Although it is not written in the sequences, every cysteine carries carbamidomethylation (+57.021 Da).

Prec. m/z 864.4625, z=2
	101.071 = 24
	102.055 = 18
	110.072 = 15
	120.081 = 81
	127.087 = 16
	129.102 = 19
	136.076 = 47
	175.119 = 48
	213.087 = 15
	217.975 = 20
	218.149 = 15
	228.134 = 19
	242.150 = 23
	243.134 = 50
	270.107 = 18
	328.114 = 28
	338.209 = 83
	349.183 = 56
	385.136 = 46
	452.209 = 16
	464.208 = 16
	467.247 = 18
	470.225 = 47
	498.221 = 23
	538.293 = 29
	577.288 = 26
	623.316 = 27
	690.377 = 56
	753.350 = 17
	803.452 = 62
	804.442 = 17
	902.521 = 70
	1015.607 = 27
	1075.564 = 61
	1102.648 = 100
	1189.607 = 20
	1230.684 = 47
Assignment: GPDDLQSLVLLLDSSR, firm, 99%
Modifications: none | Chemical formula: C74H126N20O27 | Theoretical neutral mass: 1726.9101 Da | Precursor error: +0.2 ppm | Species: Mus musculus
Assigned peaks:
101.071: imm(Q)
127.087: a2
175.119: y1
213.087: internal PD
242.150: internal LQ
270.107: b3
328.114: internal PDD
349.183: y3
385.136: b4
464.208: y4
470.225: a5
498.221: b5
577.288: y5
690.377: y6
803.452: y7
902.521: y8
1015.607: y9
1102.648: y10
1230.684: y11

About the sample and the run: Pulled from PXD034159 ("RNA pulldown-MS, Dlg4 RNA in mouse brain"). Sample organism: Mus musculus. Recorded for this sample: material: brain lysate; extract: RNA pulldown eluate (biotin elution). Enzymatic digestion was performed using trypsin. Instrument = Q Exactive HF.